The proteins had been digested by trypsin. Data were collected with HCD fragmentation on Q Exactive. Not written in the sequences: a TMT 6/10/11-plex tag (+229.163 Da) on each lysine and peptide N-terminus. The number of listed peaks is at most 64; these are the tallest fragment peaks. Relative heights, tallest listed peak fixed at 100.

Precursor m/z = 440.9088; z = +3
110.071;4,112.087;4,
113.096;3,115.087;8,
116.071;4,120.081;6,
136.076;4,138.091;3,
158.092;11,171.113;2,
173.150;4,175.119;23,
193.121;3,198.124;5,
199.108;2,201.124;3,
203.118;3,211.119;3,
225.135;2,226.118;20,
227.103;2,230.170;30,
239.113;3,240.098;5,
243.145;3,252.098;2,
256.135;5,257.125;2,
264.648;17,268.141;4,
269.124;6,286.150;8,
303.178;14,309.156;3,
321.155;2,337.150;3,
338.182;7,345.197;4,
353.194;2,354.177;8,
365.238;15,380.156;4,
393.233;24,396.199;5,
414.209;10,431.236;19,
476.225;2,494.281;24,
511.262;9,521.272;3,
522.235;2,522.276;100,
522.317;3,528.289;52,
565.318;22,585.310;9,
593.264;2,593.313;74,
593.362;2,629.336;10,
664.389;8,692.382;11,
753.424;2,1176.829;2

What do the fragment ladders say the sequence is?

Neutral mass 1319.705 Da (precursor m/z 440.9088, 3+).

The y series is read from the C-terminus and starts from water plus a proton (19.018):
y1 175.119: +156.101 = R
y2 303.178: +128.059 = Q
y3 431.236: +128.058 = Q
y4 528.289: +97.053 = P
y5 629.336: +101.047 = T
What remains between the final y ion and the whole peptide (MH+)? 691.38 = residues not identified by this step

b ladder (N-terminus first), start = proton (1.007):
b1 393.233: +392.226 = Y with the terminal +229.16
b2 522.276: +129.043 = E
b3 593.313: +71.037 = A
b4 692.382: +99.069 = V

For the matched peptide, YEAVTPQQR, the calculated mass is 1319.704 Da.

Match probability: 99%
Fragment assignments: 112.087 = immonium R-NH3 | 136.076 = immonium Y | 158.092 = y1-NH3 | 171.113 = internal AV | 175.119 = y1 | 198.124 = internal PQ-CO | 199.108 = internal TP | 201.124 = internal VT | 226.118 = internal PQ | 230.170 = cleaved tag | 256.135 = y4-NH3++ | 257.125 = internal QQ | 264.648 = y4++ | 286.150 = y2-NH3 | 303.178 = y2 | 354.177 = internal PQQ | 365.238 = a1 | 393.233 = b1 | 414.209 = y3-NH3 | 431.236 = y3 | 494.281 = a2 | 511.262 = y4-NH3 | 522.276 = b2 | 528.289 = y4 | 565.318 = a3 | 593.313 = b3 | 629.336 = y5 | 664.389 = a4 | 692.382 = b4